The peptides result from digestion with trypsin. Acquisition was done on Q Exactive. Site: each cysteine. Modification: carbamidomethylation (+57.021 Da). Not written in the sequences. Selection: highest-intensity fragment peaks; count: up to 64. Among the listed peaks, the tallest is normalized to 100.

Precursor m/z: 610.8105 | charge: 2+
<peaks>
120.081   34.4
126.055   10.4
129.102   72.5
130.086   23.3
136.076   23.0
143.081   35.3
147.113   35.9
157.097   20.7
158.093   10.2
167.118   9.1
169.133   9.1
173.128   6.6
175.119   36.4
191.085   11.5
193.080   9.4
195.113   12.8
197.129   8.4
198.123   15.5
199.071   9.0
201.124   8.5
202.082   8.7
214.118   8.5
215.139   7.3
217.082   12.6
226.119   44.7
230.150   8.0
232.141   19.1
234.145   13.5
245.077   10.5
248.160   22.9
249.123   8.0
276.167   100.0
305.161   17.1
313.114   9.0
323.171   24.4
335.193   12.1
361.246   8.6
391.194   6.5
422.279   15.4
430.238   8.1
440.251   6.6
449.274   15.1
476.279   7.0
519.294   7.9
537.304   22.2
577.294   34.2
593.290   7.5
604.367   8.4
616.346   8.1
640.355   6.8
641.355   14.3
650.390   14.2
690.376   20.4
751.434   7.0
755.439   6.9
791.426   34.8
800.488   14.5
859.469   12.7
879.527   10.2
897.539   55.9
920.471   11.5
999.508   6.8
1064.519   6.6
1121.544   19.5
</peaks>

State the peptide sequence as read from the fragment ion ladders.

Precursor record: m/z 610.8105 | charge 2+ | neutral mass 1219.606 Da.

Series: y; read from: C-terminus; start: water plus a proton (19.018):
y1 175.119: +156.101 = R
y2 276.167: +101.048 = T
y3 391.194: +115.027 = D
y5 577.294: +186.100 = possibly S + V
y6 690.376: +113.082 = L/I
y7 791.426: +101.050 = T
y8 920.471: +129.045 = E
y10 1064.519: +144.048 = possibly G + S
y11 1121.544: +57.025 = G
Taking the last y ion from MH+ leaves 99.07 = V

b series read N-terminus first; origin at a proton (1.007):
b? 157.097: +156.090 = possibly R, or G + V
b? 214.118: +57.021 = G

The complement of y 920.471 lies 87.03 from b 214.118: S

Combined: VGGSETL[186.100 Da]DTR. These steps give only the mass of each gap. L is written for L/I.

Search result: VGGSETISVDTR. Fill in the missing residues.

The gap of 186.100 is SV, calculated 186.100.
Total: 1219.604 Da calculated, 1219.606 Da from the precursor.

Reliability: high
Labelled peaks: 175.119 (y1) | 276.167 (y2) | 391.194 (y3) | 577.294 (y5) | 690.376 (y6) | 791.426 (y7) | 920.471 (y8) | 1064.519 (y10) | 1121.544 (y11) | 157.097 (b2) | 214.118 (b3) | 158.093 (y1-NH3) | 129.102 (a2) | 202.082 (internal GGS)